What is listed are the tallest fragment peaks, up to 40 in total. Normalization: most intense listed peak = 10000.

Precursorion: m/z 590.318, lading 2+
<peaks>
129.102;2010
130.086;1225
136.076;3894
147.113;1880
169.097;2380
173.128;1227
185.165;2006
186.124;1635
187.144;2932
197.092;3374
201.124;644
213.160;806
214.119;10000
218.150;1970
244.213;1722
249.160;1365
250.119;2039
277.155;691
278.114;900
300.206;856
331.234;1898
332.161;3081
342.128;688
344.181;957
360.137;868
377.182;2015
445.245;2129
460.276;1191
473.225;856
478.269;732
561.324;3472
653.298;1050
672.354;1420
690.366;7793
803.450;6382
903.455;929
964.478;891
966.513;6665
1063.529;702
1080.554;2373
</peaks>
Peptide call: VNYLETELAK
Match probability: 0.99
Lower-ranked matches: none
Source protein: Coronin (EHI_083590, C4M943)
Species: Entamoeba histolytica
Order not fixed by the main ion series: none
Interpreted peaks:
  214.12 b2
  690.37 y6
  966.51 y8
  803.45 y7
  136.08 imm(Y)
  561.32 y5
  197.09 b2-NH3
  1080.55 y9
  250.12 NY-CO internal
  377.18 b3
  129.10 y1-H2O
  218.15 y2
  331.23 y3
  147.11 y1
  186.12 a2
  672.35 y6-H2O
  249.16 YL-CO internal
  130.09 y1-NH3
  460.28 y4
  344.18 LET internal
  278.11 NY internal
  360.14 ETE internal
  473.23 LETE internal
  1063.53 y9-NH3
  277.16 YL internal
  342.13 ETE-H2O internal
  201.12 y2-NH3

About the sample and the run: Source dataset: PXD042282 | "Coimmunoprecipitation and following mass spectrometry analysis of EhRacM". Species: Entamoeba histolytica HM-1:IMSS. Sample conditions: strain: HM-1:IMSS; material: trophozoites; genotype: HA-EhRacM overexpression; treatment: DSP crosslinking; medium: BIS medium; extract: anti-HA co-immunoprecipitation eluate. Digestion was done with trypsin. Note that the instrument was Orbitrap Fusion Lumos.